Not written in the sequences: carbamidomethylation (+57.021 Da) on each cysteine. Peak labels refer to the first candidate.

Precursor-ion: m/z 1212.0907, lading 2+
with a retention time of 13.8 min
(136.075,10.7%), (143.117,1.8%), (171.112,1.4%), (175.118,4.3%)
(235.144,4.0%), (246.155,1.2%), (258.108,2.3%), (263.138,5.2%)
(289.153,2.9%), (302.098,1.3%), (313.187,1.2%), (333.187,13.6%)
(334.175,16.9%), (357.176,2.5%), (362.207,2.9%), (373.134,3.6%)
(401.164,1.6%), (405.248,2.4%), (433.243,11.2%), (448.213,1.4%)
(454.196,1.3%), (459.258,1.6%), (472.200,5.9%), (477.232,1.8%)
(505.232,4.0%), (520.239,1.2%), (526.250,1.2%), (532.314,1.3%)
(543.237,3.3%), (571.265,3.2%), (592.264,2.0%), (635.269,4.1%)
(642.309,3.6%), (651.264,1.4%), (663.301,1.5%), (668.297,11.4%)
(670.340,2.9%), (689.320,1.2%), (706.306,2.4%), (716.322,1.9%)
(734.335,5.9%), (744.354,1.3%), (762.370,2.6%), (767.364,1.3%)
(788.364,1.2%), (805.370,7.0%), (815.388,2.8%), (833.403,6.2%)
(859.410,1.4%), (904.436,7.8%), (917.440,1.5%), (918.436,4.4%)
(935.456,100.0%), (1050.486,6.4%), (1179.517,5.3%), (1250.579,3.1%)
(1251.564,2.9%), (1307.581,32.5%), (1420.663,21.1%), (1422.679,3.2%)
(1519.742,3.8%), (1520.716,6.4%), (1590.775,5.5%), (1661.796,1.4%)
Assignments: y1+ +R at 175.118 | y2+ +A at 246.155 | y3+ +S at 333.187 | y4+ +D at 448.213 | y5+ +G at 505.232 | y6+ +Y at 668.297 | y7+ +V at 767.364 | y9+ +PA at 935.456 | y10+ +D at 1050.486 | y11+ +E at 1179.517 | y13+ +GA at 1307.581 | y14+ +L at 1420.663 | y15+ +V at 1519.742 | y16+ +A at 1590.775 | y17+ +A at 1661.796 | b2+ +AV at 171.112 | b3+ +Y at 334.175 | b4+ +V at 433.243 | b5+ +V at 532.314 | b7+ +DD at 762.370 | b8+ +A at 833.403 | b9+ +A at 904.436 | y6-NH3+ at 651.264 | y9-H2O+ at 917.440 | y9-NH3+ at 918.436 | b7-H2O+ at 744.354 | b8-H2O+ at 815.388 | a2+ at 143.117 | a4+ at 405.248 | VY-CO internal at 235.144 | DAA internal at 258.108 | VY internal at 263.138 | DDA internal at 302.098 | DAAV internal at 357.176 | VYV internal at 362.207 | DDAA internal at 373.134 | VDDA internal at 401.164 | YVVD internal at 477.232 | immonium Y at 136.075
Rank 1: AVYVVDDAAVLGAEDPAVYGDSAR
Confidence in the match: confident
Modifications: none | Calculated monoisotopic mass: 2422.1652 Da | Precursor error: +0.7 ppm | Share of listed intensity explained: 81% | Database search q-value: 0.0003 | Observed mass: 2422.167 Da | Residues whose order the peaks leave open: A1-V2, G12-A13, P16-A17

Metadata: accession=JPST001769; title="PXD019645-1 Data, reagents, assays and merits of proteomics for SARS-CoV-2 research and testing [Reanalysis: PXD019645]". Enzyme: trypsin. The mass spectrometer used for acquisition was Orbitrap Fusion Lumos.